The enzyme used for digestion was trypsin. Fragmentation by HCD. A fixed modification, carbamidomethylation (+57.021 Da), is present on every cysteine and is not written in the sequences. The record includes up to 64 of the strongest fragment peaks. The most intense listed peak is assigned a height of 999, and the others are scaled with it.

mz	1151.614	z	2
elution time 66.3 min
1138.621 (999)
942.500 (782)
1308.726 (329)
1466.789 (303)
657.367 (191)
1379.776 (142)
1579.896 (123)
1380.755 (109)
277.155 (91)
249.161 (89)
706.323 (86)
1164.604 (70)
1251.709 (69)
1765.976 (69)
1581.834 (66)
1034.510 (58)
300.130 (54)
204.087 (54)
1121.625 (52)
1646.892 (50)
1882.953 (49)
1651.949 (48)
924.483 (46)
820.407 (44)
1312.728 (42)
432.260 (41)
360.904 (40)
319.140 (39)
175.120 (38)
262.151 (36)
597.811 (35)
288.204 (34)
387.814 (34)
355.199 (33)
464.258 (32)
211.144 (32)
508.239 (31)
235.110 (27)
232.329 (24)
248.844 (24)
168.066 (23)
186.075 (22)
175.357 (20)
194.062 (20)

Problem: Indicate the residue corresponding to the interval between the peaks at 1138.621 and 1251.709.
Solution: That is a gap of 113.088, so it matches leucine or isoleucine (L/I) (residue mass 113.084).

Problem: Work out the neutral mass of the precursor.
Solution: Multiplying (m/z − 1.00728) by 2 gives a neutral mass of 2301.213 Da.

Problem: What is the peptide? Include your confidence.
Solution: YLFNGQLSAGLPVPSTPQGISR
P(correct): 99%
Lower-ranked matches: none

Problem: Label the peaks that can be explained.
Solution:
175.12 → y1
262.15 → y2
432.26 → y4
657.37 → y6
942.50 → y9
1138.62 → y11
1251.71 → y12
1308.73 → y13
1379.78 → y14
1466.79 → y15
1579.90 → y16
277.16 → b2
1164.60 → b11
924.48 → y9-H2O
706.32 → b6-NH3
249.16 → a2
211.14 → int. LP
300.13 → int. NGQ
319.14 → int. FNG

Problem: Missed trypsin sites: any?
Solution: No site was missed.